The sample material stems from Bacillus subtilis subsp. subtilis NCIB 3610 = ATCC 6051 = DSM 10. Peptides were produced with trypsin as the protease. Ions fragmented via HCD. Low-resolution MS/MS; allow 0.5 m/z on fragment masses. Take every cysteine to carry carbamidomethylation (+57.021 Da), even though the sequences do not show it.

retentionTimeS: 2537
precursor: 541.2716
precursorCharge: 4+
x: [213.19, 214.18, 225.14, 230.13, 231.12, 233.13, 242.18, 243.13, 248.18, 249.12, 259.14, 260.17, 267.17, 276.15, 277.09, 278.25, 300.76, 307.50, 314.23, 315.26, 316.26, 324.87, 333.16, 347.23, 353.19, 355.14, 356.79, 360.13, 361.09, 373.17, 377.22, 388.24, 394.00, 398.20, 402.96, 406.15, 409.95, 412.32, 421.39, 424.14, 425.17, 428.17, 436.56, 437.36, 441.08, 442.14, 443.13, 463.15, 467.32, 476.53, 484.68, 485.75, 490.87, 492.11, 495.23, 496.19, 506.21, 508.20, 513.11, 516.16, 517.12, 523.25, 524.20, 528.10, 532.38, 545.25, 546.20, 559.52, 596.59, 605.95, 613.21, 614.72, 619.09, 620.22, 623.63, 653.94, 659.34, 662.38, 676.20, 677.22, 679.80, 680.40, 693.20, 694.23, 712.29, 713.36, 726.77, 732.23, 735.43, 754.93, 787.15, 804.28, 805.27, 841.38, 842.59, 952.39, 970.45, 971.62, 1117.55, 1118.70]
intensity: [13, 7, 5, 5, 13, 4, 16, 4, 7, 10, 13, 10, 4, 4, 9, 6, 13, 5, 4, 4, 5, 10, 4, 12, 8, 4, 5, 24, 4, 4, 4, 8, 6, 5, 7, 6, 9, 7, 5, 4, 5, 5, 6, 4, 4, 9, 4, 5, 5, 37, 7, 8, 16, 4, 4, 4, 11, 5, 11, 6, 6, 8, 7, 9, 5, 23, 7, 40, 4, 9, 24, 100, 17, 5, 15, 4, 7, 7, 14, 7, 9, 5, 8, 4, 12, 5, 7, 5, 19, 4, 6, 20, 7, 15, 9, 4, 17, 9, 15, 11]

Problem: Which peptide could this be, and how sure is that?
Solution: {"GKPDFMQIQFEEVHESIK": 0.99}

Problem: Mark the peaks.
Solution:
260.17  y2
347.23  y3
613.21  y5
712.29  y6
841.38  y7
970.45  y8
1117.55  y9
559.52  y9²⁺
623.63  y10²⁺
679.80  y11²⁺
398.20  b4
545.25  b5
676.20  b6
804.28  b7
523.25  b9²⁺
605.95  b15³⁺
242.18  y2-H2O
528.10  b5-NH3
614.72  y10-H2O²⁺ or y10-NH3²⁺
546.20  b5+i
677.22  b6+i
713.36  y6+i
805.27  b7+i
971.62  y8+i
1118.70  y9+i